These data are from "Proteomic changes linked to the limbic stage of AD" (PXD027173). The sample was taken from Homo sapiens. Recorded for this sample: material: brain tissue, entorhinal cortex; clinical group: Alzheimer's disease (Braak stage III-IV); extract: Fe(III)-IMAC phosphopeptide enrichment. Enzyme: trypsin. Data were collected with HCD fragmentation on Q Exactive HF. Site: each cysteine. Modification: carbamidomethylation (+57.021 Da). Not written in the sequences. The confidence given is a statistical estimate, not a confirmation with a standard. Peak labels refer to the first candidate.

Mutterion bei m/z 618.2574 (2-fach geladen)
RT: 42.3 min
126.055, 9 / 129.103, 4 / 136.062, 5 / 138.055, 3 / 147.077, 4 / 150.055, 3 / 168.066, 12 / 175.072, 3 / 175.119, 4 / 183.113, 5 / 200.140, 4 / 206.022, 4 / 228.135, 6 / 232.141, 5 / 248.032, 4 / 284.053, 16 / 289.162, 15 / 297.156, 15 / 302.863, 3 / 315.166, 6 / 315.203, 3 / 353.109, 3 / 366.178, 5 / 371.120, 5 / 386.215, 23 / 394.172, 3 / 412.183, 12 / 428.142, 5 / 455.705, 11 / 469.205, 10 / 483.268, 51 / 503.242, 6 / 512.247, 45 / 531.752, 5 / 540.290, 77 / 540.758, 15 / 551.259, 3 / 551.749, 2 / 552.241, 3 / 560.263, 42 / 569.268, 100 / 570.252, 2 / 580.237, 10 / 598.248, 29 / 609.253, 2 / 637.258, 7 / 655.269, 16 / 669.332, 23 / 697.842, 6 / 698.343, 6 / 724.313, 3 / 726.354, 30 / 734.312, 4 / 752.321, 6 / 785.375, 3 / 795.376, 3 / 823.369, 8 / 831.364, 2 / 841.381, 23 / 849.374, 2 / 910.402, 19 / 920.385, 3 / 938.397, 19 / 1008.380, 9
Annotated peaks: y1 +R at 175.119; y2 +G at 232.141; y3 +G at 289.162; y4 +P at 386.215; y5 +P at 483.268; y6 +G at 540.290; y7 +E at 669.332; y8 +G at 726.354; y9 +D at 841.381; y10 +S[+79.9663] at 1008.380; b3 +GGL at 228.135; y9-H2O at 823.369; y10-H3PO4 at 910.402; y10-H3PO4²⁺ at 455.705; y11-H3PO4²⁺ at 512.247; y12-H3PO4²⁺ at 540.758; b4-H3PO4 at 297.156; b5-H3PO4 at 412.183; b6-H3PO4 at 469.205; b7-H3PO4 at 598.248; b8-H3PO4 at 655.269; b9-H3PO4 at 752.321; b10-H3PO4 at 849.374; a3 at 200.140; prec-H3PO4²⁺ at 569.268; prec-H2O²⁺ at 609.253
Matches:
- GGLS[+79.9663]DGEGPPGGR - 99%
Elemental formula: C46H75N16O22P
Cleavages seen: 10 of 12
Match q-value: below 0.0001
Species: Homo sapiens
Residues the ladder does not order: G1-L3